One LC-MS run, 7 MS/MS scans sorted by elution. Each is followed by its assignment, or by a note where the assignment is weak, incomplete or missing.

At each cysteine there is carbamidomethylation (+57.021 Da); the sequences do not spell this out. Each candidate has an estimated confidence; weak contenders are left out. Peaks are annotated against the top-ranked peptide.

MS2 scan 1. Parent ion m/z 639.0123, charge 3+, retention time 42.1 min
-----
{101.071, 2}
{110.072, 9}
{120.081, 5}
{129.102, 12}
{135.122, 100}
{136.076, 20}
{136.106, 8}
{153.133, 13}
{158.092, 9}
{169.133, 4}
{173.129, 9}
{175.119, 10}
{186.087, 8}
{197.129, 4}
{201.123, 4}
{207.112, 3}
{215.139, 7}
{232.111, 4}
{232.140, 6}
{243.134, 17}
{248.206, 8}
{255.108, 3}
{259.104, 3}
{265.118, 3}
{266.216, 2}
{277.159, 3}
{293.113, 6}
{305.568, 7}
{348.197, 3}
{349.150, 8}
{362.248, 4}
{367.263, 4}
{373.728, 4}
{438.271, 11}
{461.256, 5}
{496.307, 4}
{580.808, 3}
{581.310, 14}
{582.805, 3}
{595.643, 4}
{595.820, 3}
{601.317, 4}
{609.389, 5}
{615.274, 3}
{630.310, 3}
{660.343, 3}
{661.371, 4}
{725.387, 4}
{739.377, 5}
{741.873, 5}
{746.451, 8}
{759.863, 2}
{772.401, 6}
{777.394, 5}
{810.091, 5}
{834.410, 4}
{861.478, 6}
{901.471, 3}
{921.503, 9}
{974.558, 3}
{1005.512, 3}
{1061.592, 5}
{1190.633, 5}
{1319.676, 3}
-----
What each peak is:
  110.072 immonium H
  135.122 y1-H2O
  136.076 immonium Y
  136.106 y1-NH3
  153.133 y1
  248.206 b2
  266.216 y2
  349.150 internal-NAY
  362.248 b3
  367.263 y3
  373.728 y6²⁺
  496.307 y4
  595.820 y10²⁺
  601.317 y15³⁺
  609.389 y5
  660.343 y11²⁺
  725.387 b6
  741.873 y12²⁺
  746.451 y6
  777.394 y13²⁺
  834.410 y14²⁺
  861.478 y7
  901.471 y15²⁺
  974.558 y8
  1061.592 y9
  1190.633 y10
  1319.676 y11
Ranked matches:
1. IK(+6.02)NAYEESLDHLETLK(+6.02): high, 99%
Elemental formula: C72[13C]12H135N21O29
Calculated mass: 1914.0137 Da
Mass error: +0.7 ppm
Backbone bonds with an ion: 15 of 15
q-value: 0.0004
Stretches of unproven order: none

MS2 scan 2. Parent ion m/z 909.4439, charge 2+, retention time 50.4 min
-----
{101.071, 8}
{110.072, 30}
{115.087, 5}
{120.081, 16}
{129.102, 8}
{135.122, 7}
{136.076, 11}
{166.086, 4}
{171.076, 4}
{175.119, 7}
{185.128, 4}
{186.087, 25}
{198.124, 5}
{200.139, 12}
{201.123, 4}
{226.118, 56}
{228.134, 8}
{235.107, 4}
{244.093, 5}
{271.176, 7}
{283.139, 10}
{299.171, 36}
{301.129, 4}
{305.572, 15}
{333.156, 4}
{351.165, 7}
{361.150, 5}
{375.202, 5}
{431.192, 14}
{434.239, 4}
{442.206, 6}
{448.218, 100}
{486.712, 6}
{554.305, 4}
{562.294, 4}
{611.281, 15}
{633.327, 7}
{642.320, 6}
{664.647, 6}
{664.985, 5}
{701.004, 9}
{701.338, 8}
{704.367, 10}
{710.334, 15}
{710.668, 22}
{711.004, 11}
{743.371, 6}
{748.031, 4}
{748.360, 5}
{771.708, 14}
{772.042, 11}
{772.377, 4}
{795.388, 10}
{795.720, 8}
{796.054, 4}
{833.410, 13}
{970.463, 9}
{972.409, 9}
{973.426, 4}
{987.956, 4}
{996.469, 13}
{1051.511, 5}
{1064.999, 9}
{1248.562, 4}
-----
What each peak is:
  101.071 immonium Q
  120.081 immonium F
  135.122 y1-H2O
  200.139 a2
  228.134 b2
  375.202 b3
  442.206 y3
  642.320 y5
  743.371 y6
Ranked matches:
1. NLFEDQNTLTSICEK(+6.02): low, 40%
2. ANVTRGAQENGTGQATSR: very low, 20%
More than one peptide fits the precursor and some of the fragments.

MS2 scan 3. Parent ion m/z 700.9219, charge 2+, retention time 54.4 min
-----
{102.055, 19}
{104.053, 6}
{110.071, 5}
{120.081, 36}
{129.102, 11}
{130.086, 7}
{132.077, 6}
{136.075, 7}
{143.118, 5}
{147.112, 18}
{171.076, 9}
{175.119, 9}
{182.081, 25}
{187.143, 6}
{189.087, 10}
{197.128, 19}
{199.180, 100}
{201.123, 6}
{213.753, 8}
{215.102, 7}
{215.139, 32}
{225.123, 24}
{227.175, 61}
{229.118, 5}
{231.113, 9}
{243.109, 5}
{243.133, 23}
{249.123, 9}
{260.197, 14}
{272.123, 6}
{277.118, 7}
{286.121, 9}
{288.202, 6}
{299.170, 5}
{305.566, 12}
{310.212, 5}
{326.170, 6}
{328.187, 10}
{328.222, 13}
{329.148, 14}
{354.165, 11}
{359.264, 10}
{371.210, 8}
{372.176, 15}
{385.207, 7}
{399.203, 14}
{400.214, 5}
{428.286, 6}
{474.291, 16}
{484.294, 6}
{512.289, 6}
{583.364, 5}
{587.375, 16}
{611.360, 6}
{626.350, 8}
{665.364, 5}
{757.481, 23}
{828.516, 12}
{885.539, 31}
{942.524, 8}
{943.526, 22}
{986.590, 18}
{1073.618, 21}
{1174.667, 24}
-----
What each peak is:
  129.102 y1-H2O
  130.086 y1-NH3
  147.112 y1
  171.076 internal-TS-H2O
  187.143 internal-LT-CO
  189.087 internal-TS
  197.128 internal-LT-H2O
  199.180 a2
  201.123 internal-ID-CO
  215.102 internal-DV
  215.139 internal-LT
  227.175 b2
  229.118 internal-ID
  260.197 y2
  299.170 internal-GAGI
  310.212 b3-H2O
  328.187 internal-IDV
  328.222 b3
  359.264 y3
  474.291 y4
  587.375 y5
  626.350 b7-H2O
  757.481 y7
  828.516 y8
  885.539 y9
  986.590 y10
  1073.618 y11
  1174.667 y12
Ranked matches:
1. LLTSTGAGIIDVIK: high, 99%
Elemental formula: C63H113N15O20
Calculated mass: 1399.8286 Da
Mass error: +0.4 ppm
Backbone bonds with an ion: 11 of 13
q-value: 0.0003
Specificity: one end was not made by the enzyme
Stretches of unproven order: G8-I9

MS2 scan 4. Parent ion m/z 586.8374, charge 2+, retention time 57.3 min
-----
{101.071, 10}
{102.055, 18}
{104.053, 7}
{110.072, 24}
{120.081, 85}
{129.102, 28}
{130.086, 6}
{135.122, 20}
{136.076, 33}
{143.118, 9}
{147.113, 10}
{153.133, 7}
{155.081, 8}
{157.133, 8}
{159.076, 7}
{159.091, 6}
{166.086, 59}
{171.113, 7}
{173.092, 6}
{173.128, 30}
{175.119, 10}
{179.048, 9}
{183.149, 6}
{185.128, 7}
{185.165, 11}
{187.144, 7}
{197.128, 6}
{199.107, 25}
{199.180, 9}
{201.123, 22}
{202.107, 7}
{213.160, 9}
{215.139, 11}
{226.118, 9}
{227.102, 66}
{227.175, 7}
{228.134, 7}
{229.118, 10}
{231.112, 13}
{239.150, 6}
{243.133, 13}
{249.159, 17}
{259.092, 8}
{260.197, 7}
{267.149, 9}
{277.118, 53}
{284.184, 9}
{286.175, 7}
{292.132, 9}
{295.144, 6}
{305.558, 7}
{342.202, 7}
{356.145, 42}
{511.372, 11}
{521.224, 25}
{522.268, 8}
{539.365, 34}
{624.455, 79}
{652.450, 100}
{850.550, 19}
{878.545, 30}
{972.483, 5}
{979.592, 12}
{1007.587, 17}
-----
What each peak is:
  102.055 immonium E
  120.081 immonium F
  166.086 y1
  239.150 b2-NH3
  277.118 y2-H2O
  356.145 internal-PEE
  511.372 a5
  521.224 y4
  539.365 b5
  624.455 a6
  652.450 b6
  850.550 a8
  878.545 b8
  979.592 a9
  1007.587 b9
Ranked matches:
1. VRLGLIPEEF: medium, 70%

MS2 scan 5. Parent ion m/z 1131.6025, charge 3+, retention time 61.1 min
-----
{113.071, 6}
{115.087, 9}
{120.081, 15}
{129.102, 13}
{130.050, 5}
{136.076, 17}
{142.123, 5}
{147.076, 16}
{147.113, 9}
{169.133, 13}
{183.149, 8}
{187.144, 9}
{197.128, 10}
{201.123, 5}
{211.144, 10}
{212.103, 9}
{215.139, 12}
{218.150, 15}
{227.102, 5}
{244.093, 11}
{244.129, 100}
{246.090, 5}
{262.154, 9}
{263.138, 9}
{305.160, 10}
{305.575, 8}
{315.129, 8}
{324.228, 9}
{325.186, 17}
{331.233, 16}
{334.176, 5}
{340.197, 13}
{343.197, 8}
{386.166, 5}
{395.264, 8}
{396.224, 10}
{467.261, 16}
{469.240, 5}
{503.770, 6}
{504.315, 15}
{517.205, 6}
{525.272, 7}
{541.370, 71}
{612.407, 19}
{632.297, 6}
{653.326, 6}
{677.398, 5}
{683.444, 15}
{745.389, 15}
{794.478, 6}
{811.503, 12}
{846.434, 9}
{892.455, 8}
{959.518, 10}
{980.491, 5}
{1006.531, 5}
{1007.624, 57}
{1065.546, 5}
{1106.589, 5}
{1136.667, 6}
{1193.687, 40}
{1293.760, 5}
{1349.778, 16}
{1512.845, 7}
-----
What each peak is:
  120.081 immonium F
  129.102 y1-H2O
  136.076 immonium Y
  147.113 y1
  183.149 internal-PI-CO
  187.144 a2
  197.128 b2-H2O
  201.123 y2-NH3
  211.144 internal-PI
  212.103 internal-PN
  215.139 b2
  218.150 y2
  227.102 internal-EP
  244.093 internal-EN
  246.090 internal-NM
  315.129 internal-AEN
  324.228 internal-PII
  325.186 internal-PVQ
  331.233 y3
  340.197 internal-PNK
  386.166 internal-AAEN
  395.264 internal-APII
  396.224 internal-PVQA
  467.261 internal-PVQAA
  469.240 internal-PNKE
  504.315 y10²⁺
  541.370 y5
  612.407 y6
  683.444 y7
  745.389 internal-PNKEYI
  794.478 y8-NH3
  811.503 y8
  846.434 b7
  959.518 b8
  1007.624 y10
  1106.589 b9
  1136.667 y11
  1193.687 y12
  1349.778 y14
  1512.845 y15
Ranked matches:
1. LTPNKEYIFRVAAENMYGVGEPVQAAPIIAK with an M+3 precursor: medium, 65%
2. LTPNKEYIFRVAAEN(+0.98)MYGVGEPVQAAPIIAK with an M+2 precursor: very low, 30%
The extra dalton could be deamidation or an isotope peak.

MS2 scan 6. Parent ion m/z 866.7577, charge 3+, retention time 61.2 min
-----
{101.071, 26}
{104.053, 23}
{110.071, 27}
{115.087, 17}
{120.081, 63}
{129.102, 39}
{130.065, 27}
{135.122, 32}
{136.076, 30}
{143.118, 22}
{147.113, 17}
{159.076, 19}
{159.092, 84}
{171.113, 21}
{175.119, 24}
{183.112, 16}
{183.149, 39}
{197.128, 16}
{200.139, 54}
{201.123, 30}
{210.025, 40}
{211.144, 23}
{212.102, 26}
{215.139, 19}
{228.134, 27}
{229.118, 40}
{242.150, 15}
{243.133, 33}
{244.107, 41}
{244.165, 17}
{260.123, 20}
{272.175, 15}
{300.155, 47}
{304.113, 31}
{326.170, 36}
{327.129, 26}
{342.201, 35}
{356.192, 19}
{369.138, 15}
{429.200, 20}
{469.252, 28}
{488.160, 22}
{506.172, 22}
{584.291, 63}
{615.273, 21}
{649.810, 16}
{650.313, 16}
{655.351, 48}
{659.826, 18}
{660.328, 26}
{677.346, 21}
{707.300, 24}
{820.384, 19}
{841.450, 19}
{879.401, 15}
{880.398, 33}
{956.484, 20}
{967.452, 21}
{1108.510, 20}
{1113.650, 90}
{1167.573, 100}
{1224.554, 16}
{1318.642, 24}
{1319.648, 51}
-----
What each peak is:
  104.053 immonium M
  110.071 immonium H
  129.102 y1-H2O
  147.113 y1
  159.076 a2
  159.092 immonium W
  200.139 y2-H2O
  201.123 y2-NH3
  228.134 internal-GIG
  300.155 b3
  327.129 internal-PND
  429.200 b4
  469.252 y4
  584.291 y11²⁺
  615.273 b5
  649.810 y12²⁺
  650.313 y12²⁺ iso1
  655.351 y6
  841.450 y8
  956.484 y9
  1167.573 y11
Ranked matches:
1. ADLEWLRGIGWMPNDSVSVNHAK with an M+3 precursor: fairly high, 90%
Elemental formula: C115H175N33O34S
Calculated mass: 2594.2700 Da
Backbone bonds with an ion: 10 of 22
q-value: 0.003
Stretches of unproven order: A1-L3, L6-W11, P13-N14, S16-V17, S18-V19, N20-A22

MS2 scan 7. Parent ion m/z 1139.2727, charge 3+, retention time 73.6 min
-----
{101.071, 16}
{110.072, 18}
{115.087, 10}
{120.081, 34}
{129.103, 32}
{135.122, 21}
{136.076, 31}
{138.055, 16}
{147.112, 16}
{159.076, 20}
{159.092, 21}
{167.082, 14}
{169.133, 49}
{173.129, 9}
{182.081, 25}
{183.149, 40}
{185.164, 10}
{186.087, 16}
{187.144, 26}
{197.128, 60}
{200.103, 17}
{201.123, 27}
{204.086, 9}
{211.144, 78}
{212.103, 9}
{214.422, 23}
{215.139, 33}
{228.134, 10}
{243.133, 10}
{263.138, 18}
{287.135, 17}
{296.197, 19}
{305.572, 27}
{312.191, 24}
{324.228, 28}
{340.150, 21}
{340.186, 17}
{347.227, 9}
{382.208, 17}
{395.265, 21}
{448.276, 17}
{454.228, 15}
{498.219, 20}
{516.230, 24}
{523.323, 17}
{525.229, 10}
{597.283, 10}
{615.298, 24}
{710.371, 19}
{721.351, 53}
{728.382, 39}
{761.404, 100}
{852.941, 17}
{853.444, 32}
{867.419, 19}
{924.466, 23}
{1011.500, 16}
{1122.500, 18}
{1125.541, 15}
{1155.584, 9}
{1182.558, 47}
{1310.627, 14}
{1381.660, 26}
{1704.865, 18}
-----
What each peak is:
  101.071 immonium Q
  129.103 y1-H2O
  136.076 immonium Y
  147.112 y1
  173.129 a2
  186.087 internal-GAG
  201.123 b2
  324.228 internal-PLI
  347.227 y3
  395.265 internal-PLIA
  448.276 y4
  454.228 y8-NH3²⁺
  498.219 b5-H2O
  516.230 b5
  523.323 internal-PLIAQ
  615.298 internal-PSETTV
  710.371 b7-H2O
  728.382 b7
  761.404 y7
  852.941 y16²⁺
  853.444 y16²⁺ iso1
  924.466 y8
  1011.500 y9
  1125.541 y10
  1155.584 b12
  1182.558 y11
  1310.627 y12
  1381.660 y13
  1704.865 y16
Ranked matches:
1. LSAEDLVLEGAGLRVSVPLIAQGNSYPSETTVK with an M+2 precursor: fairly high, 85%
2. LSAEDVLLEGAGLRVSVPLIAQGNSYPSETTVK with an M+2 precursor: very low, 5%
Two adjacent residues could be the other way round.
Elemental formula: C150H249N39O51
Calculated mass: 3412.8090 Da
Backbone bonds with an ion: 15 of 32
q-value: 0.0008
Stretches of unproven order: L1-S2, A3-D5, L6-V7, L8-G12, L13-V17, P18-I20, P27-E29, T31-V32

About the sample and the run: Taxonomy: Mus musculus. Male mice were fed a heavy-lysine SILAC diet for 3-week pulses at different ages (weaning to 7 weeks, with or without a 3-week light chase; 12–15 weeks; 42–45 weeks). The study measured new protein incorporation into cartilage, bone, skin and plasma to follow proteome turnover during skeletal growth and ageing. Sample conditions: treatment: pulsed SILAC heavy lysine diet. The digesting enzyme was trypsin. The experiment used HCD for fragmentation.